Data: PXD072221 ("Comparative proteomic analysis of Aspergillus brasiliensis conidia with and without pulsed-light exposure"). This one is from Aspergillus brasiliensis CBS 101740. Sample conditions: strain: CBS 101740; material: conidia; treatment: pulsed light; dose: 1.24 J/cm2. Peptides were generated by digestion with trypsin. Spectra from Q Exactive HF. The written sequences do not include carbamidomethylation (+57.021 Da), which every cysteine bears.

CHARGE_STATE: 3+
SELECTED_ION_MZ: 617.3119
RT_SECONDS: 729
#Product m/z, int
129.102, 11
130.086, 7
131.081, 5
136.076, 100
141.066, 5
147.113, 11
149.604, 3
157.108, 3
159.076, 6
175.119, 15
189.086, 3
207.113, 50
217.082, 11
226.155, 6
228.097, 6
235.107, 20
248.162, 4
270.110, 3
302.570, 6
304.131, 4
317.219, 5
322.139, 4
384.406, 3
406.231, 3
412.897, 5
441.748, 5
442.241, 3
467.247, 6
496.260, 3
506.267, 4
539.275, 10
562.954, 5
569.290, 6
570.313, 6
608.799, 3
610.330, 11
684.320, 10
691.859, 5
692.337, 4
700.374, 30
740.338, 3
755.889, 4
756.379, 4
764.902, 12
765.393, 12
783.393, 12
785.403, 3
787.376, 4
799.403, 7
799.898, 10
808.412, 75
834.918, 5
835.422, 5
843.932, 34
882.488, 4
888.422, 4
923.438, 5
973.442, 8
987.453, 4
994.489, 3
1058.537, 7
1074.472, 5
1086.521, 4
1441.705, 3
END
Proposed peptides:
#1 YASEYPKEHAELTRR (secure, 99%)
Formula: C81H124N24O26; Mass error: +1.1 ppm; Share of listed intensity explained: 71%; Species: Aspergillus brasiliensis; Precursor neutral mass: 1848.914 Da
Peak labels:
immonium Y: 136.076
y1-H2O: 157.108
y1: 175.119
internal SE-CO: 189.086
a2: 207.113
internal SE: 217.082
internal PK: 226.155
b2: 235.107
b3-H2O: 304.131
b3: 322.139
y7++: 441.748
y8++: 506.267
y13+++: 539.275
y14+++: 562.954
y9++: 570.313
y10-NH3++: 610.330
y11-NH3++: 691.859
internal PKEHAE: 692.337
y11++: 700.374
y12-H2O++: 755.889
y12-NH3++: 756.379
y12++: 764.902
y13-H2O++: 799.403
y13-NH3++: 799.898
y13++: 808.412
y14-H2O++: 834.918
y14-NH3++: 835.422
y14++: 843.932
y7: 882.488
Likely interfering peptide: GTSGM(+15.99)VDYSATK (2+, m/z 616.78): y1 147.113, b2 159.076, y2 248.162, y4 406.231, y5 569.290, y6 684.320, y7 783.393, y10 1074.472